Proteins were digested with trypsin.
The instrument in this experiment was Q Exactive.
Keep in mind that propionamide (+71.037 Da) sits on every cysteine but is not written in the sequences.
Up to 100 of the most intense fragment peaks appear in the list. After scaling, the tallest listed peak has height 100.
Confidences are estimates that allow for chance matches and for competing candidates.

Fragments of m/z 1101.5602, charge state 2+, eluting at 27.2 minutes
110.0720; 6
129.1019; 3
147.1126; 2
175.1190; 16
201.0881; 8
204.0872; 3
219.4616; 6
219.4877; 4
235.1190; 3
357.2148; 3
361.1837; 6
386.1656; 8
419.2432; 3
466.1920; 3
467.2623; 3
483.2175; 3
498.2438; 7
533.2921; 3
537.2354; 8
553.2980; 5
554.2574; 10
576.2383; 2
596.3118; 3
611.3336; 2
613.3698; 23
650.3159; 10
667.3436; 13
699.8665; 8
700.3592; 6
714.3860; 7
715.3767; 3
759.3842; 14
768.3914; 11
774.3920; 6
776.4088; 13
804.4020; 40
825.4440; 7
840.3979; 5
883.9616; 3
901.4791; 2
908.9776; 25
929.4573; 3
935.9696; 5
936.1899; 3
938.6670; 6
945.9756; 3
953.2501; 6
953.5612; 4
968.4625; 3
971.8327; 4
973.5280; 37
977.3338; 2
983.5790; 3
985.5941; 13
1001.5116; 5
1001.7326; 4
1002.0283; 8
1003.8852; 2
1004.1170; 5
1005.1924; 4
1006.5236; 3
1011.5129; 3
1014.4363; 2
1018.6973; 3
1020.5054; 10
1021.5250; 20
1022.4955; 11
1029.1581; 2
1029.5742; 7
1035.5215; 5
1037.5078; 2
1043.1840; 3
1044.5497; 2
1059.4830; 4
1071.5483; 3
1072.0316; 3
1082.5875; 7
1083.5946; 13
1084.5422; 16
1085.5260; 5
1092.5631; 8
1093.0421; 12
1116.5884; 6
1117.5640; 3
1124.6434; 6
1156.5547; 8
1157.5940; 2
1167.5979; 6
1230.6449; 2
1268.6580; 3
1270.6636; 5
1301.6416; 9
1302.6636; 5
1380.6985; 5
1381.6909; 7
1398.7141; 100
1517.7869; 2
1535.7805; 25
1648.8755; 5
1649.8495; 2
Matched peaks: 175.1190: y1 | 361.1837: y3 | 498.2438: y4 | 611.3336: y5 | 774.3920: y6 | 1116.5884: y10 | 1398.7141: y13 | 699.8665: y13 2+ | 1535.7805: y14 | 768.3914: y14 2+ | 1648.8755: y15 | 908.9776: y17 2+ | 1001.5116: y19 2+ | 201.0881: b2 | 386.1656: b4 | 483.2175: b5 | 554.2574: b6 | 667.3436: b7 | 804.4020: b8 | 1380.6985: y13-H2O | 1381.6909: y13-NH3 | 1517.7869: y14-H2O | 759.3842: y14-H2O 2+ | 466.1920: b5-NH3 | 537.2354: b6-NH3 | 650.3159: b7-NH3 | 1156.5547: b12-NH3 | 776.4088: a8 | 1092.5631: prec-H2O 2+ | 1093.0421: prec-NH3 2+ | 235.1190: HP internal | 419.2432: PALH internal | 110.0720: imm. H
Candidate: AEANPALHPGQSAAIYLHGER [99%]
Mods: none | Chemical formula: C96H148N30O30 | Mass error: +3.7 ppm | Bond coverage: 12 of 20 | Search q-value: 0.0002 | Precursor neutral mass: 2201.106 Da | Order not shown by the fragments: A1-E2, A3-N4, P9-Q11, S12-I15, G19-E20